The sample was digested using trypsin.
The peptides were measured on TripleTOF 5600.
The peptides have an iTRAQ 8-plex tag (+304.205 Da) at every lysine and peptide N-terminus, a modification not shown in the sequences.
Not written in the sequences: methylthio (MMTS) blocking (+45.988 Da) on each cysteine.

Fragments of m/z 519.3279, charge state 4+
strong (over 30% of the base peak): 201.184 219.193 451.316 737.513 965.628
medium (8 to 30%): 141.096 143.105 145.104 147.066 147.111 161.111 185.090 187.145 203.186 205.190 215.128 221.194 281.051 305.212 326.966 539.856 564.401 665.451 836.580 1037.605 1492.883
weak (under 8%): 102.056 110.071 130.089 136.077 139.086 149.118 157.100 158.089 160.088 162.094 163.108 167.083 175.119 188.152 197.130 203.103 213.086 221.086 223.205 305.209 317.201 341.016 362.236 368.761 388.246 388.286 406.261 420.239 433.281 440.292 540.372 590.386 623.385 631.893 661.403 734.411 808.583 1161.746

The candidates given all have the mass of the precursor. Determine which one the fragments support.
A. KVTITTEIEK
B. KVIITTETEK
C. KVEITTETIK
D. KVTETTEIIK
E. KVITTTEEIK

The answer is C, KVEITTETIK. Matches (b and y ions) = 3 for A, 3 for B, 8 for C, 4 for D and 4 for E.

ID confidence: 0.99
Assignments: 451.316 = y1+ +K; 564.401 = y2+ +I; 665.451 = y3+ +T; 737.513 = b1+ +K; 836.580 = b2+ +V; 965.628 = b3+ +E; 539.856 = b4++ +I; 590.386 = b5++ +T; 1161.746 = b5-H2O+; 631.893 = b6-H2O++; 1492.883 = b8-H2O+; 808.583 = a2+; 102.056 = imm E; 305.212 = whole tag